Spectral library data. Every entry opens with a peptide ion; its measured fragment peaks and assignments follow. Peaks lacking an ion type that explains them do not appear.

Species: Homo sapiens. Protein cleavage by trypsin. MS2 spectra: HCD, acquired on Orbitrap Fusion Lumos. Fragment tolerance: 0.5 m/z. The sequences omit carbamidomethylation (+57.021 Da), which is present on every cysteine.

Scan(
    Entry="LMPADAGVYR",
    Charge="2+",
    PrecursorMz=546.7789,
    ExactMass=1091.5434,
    peak_list=[(136.10,0.041,"imm(Y)"),(175.10,0.058,"y1"),(217.13,0.575,"a2"),(228.11,0.026,"b2-17"),(245.13,0.106,"b2"),(321.17,0.021,"y2-17"),(338.17,0.035,"y2"),(424.84,1.000,"y8(2+)"),(437.17,0.020,"y3"),(490.39,0.045,"y9(2+)"),(494.32,0.146,"y4"),(495.26,0.026,"y4 13C"),(565.25,0.279,"y5"),(566.25,0.062,"y5 13C"),(680.33,0.450,"y6"),(681.32,0.107,"y6 13C"),(751.40,0.387,"y7"),(752.37,0.101,"y7 13C"),(830.40,0.027,"y8-18"),(831.36,0.028,"y8-17"),(848.37,0.927,"y8"),(849.36,0.309,"y8 13C")]
)
Estimated confidence: 99%